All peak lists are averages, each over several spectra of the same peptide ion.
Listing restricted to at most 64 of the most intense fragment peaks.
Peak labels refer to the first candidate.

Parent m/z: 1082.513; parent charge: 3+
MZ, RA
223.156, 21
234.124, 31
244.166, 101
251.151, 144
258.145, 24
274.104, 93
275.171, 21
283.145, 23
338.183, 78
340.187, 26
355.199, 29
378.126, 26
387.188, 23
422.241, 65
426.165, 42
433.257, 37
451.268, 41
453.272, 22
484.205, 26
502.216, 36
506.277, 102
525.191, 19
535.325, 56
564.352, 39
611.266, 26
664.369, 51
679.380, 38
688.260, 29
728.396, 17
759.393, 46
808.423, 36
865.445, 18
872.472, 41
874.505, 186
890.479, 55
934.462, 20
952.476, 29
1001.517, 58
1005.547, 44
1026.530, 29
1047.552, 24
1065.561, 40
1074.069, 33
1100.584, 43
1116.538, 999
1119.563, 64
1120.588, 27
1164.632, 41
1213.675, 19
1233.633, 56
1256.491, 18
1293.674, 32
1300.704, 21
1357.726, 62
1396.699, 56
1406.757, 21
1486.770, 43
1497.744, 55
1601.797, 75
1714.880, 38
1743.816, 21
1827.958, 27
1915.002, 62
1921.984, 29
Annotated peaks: 275.171 [y2], 422.241 [y3], 535.325 [y4], 664.369 [y5], 874.505 [y7], 1005.547 [y8], 1233.633 [y10], 1396.699 [y11], 1497.744 [y12], 1743.816 [y14], 1116.538 [b9], 258.145 [y2-NH3], 274.104 [internal SGE], 340.187 [internal PIE], 387.188 [internal SGEI], 453.272 [internal PIEL], 728.396 [internal PIELFQ]
First choice: E[-18.0106]VTDVN[+0.9840]RYRSGEIDMTYNNMPIELFQK
Match confidence: likely
Next best: E[-18.0106]VTDVNRYR[+0.9840]SGEIDMTYNNMPIELFQK - unlikely
These differ only in where the modification sits.

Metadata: The specimen is from Escherichia coli. Fragmentation method: HCD.